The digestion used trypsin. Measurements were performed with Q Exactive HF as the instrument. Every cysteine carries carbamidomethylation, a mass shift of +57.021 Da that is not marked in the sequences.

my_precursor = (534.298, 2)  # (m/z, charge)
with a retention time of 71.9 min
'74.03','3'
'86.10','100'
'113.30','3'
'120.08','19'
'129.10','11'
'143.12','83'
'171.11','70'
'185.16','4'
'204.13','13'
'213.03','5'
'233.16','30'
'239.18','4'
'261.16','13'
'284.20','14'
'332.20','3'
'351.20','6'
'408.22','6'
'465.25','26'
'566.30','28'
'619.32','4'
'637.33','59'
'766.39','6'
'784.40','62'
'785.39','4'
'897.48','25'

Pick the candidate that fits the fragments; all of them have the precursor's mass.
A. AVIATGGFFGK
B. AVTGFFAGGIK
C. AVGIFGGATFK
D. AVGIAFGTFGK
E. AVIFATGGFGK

Option: E; peptide: AVIFATGGFGK. The number of matched b and y ions is 6 for A, 2 for B, 2 for C, 4 for D and 10 for E.

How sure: secure, 99%
Peak annotations: {"Imm-L/I": 86.10, "Imm-F": 120.08, "y1-H2O": 129.10, "a2": 143.12, "b2": 171.11, "y2": 204.13, "int IF-CO": 233.16, "int IF": 261.16, "b3": 284.20, "int IFA": 332.20, "y3": 351.20, "y4": 408.22, "y5": 465.25, "y6": 566.30, "y7-H2O": 619.32, "y7": 637.33, "y8-H2O": 766.39, "y8": 784.40, "y9": 897.48}